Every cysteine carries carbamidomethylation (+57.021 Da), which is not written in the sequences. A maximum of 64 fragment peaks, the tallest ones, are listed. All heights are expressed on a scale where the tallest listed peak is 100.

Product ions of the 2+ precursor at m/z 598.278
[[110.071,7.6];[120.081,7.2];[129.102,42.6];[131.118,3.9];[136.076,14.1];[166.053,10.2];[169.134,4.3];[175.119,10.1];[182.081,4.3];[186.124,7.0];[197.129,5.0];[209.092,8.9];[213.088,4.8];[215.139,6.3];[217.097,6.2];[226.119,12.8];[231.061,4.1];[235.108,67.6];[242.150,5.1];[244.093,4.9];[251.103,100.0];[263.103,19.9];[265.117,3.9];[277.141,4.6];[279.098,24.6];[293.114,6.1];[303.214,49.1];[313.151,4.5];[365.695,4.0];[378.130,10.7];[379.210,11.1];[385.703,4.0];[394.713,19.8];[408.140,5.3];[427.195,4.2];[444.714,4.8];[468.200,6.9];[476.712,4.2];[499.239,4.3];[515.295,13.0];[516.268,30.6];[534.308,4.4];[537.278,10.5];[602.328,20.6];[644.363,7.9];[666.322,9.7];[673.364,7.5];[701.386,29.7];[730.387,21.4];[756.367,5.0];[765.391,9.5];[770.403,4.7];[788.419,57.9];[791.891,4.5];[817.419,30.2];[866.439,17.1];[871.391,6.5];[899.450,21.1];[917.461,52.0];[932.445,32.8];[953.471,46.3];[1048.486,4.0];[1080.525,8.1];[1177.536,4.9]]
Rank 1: DYESGKHRGF
ID confidence: 99%
Mods: none
Molecular formula: C52H74N16O17
Calculated mass: 1194.5418 Da
Intensity explained: 43%
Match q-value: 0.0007
Species: Caenorhabditis elegans
Precursor neutral mass: 1194.541 Da
Peptide ends: one end was not made by the enzyme
Annotation: 110.071 = imm H | 120.081 = imm F | 136.076 = imm Y | 186.124 = int GK | 251.103 = a2 | 265.117 = int YE-CO | 279.098 = b2 | 293.114 = int YE | 379.210 = y3 | 394.713 = y7²⁺ | 408.140 = b3 | 499.239 = y4-NH3 | 516.268 = y4 | 644.363 = y5 | 701.386 = y6 | 770.403 = y7-H2O | 788.419 = y7 | 899.450 = y8-H2O | 917.461 = y8 | 1080.525 = y9

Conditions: Sample source (organism): Caenorhabditis elegans. Digestion was done with chymotrypsin.